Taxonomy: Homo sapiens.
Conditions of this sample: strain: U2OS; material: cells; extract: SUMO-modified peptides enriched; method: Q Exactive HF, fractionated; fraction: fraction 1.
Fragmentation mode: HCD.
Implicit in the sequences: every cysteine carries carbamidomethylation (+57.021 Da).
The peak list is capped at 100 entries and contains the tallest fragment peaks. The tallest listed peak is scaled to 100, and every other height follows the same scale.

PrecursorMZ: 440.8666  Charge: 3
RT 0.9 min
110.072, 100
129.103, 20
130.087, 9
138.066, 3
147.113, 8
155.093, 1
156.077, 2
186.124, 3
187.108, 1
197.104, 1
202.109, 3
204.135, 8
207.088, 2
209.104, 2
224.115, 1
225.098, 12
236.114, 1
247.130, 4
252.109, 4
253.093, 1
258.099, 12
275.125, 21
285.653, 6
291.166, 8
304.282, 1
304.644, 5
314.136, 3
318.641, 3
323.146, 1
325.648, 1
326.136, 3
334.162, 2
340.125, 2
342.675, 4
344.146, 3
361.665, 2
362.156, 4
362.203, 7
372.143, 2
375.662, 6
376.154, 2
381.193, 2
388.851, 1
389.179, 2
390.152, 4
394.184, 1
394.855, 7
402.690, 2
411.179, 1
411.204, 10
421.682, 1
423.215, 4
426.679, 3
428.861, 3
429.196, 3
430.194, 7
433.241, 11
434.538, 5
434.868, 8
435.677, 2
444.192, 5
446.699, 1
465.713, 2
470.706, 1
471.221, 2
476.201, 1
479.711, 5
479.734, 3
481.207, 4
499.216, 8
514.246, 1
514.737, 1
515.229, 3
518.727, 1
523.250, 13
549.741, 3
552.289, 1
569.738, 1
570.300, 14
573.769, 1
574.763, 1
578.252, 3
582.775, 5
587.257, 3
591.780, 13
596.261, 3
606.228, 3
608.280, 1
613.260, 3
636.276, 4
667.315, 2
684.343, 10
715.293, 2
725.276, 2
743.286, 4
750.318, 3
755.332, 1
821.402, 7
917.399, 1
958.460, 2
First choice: HHSHHNHAASGK at M+1
Conf.: highly likely
Mods: none | Elemental formula: C54H78N24O16 | Bond coverage: 11 of 11 | Organism: Homo sapiens | Neutral mass: 1319.578 Da (M+1 peak)
Interpreted peaks: 110.072 H immonium, 129.103 y1-H2O, 130.087 y1-NH3, 138.066 b2(2+), 147.113 y1, 186.124 y2-H2O, 187.108 y2-NH3, 197.104 int. HS-CO, 204.135 y2, 207.088 int. HS-H2O, 209.104 int. HA, 224.115 int. HN-CO, 225.098 int. HS, 247.130 a2, 252.109 int. HN, 275.125 b2, 285.653 y6(2+), 291.166 y3, 318.641 b5(2+), 323.146 int. NHA, 334.162 a3, 342.675 y7(2+), 344.146 b3-H2O, 362.156 b3, 362.203 y4, 375.662 b6(2+), 394.184 int. NHAA, 394.855 y11(3+), 402.690 y8-NH3(2+), 411.204 y8(2+), 433.241 y5, 434.538 p-H2O(3+), 434.868 p-NH3(3+), 435.677 b7-NH3(2+), 444.192 b7(2+), 470.706 b8-H2O(2+), 471.221 y9-NH3(2+), 476.201 int. SHHN, 479.711 b8(2+), 479.734 y9(2+), 481.207 b4-H2O, 499.216 b4, 514.246 y10-H2O(2+), 514.737 y10-NH3(2+), 515.229 b9(2+), 523.250 y10(2+), 549.741 b10-H2O(2+), 552.289 y6-H2O, 570.300 y6, 578.252 b11-H2O(2+), 582.775 y11-H2O(2+), 587.257 b11(2+), 591.780 y11(2+), 608.280 a5, 636.276 b5, 667.315 y7-NH3, 684.343 y7, 750.318 b6, 821.402 y8, 958.460 y9